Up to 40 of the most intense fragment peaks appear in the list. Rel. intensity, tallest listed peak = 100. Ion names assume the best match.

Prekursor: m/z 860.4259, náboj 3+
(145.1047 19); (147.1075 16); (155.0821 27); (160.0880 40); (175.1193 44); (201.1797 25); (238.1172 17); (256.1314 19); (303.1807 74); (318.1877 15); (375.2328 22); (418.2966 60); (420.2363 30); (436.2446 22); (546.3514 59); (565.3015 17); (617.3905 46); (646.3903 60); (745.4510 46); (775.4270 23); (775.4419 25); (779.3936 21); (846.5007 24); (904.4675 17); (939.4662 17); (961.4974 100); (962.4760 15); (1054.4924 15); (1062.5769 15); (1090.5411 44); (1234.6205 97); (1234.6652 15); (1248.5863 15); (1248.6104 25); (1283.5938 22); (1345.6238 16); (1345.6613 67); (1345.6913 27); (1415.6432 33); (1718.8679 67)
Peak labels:
155.08,internal-PG
175.12,y1
238.12,internal-PGT-H2O
256.13,internal-PGT
375.23,y3
418.30,b1
546.35,b2
617.39,b3
646.39,y6
745.45,b4
775.43,y7
846.50,b5
904.47,y8
961.50,y9
1062.58,b7
1090.54,y10
1234.62,b9
1248.61,y12
1345.66,y13
Likeliest peptide: [iTRAQ8plex]-LQAQTSEGDPGTEGEEGTITVR
Confidence: 99%
Chemical formula: C99[13C]7H175N30[15N]O43
Theoretical neutral mass: 2578.2665 Da
Precursor mass error: -4.1 ppm
Intensity explained: 60%
Cleavages seen: 15 of 21
Source protein: 7SK snRNA methylphosphate capping enzyme (Mepce, Q8K3A9)
Taxon: Mus musculus

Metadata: Origin (species): Mus musculus. Recorded for this sample: material: cultured fibroblast cells; time: 24 h treatment; medium: DMEM with 10% fetal bovine serum; mixed in run: normal NIH-3T3 and Ras-transformed NIH-3T3 cells treated with vehicle (DMSO), geldanamycin, PU-H71 or pochoxime A. Proteins were proteolysed with trypsin. Instrument of acquisition: TripleTOF 5600.